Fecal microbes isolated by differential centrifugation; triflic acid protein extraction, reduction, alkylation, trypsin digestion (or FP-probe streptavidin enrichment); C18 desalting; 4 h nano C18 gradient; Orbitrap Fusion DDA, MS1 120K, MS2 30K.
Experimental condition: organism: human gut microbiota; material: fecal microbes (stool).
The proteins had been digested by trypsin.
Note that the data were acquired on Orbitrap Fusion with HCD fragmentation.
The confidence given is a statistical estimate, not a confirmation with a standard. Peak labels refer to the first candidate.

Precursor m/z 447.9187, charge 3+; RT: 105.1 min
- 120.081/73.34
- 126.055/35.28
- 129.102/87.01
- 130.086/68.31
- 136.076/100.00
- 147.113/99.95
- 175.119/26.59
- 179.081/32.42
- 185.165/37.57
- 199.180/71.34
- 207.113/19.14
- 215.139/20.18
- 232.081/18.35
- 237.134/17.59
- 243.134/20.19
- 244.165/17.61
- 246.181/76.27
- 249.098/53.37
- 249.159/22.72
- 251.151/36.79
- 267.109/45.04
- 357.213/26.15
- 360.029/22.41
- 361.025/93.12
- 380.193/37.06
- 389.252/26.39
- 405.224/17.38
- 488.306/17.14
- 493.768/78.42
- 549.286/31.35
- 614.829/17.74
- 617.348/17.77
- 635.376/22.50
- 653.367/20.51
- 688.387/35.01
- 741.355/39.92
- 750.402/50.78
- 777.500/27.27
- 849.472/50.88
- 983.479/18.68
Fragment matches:
147.113  y1
246.181  y2
488.306  y4
635.376  y5
750.402  y6
849.472  y7
493.768  y8²⁺
614.829  y10²⁺
129.102  y1-H2O
130.086  y1-NH3
357.213  y3-H2O
549.286  y9-H2O²⁺
199.180  a2
215.139  IE-CO internal
237.134  HV internal
243.134  IE internal
249.098  EH-H2O internal
267.109  EH internal
380.193  IEH internal
120.081  imm. F
Putative peptide: IIEHVDFLEVK (prob. 99%)
Chemical formula: C63H100N14O18; Precursor error: +0.2 ppm; Bonds covered: 8 of 10; Measured neutral mass: 1340.734 Da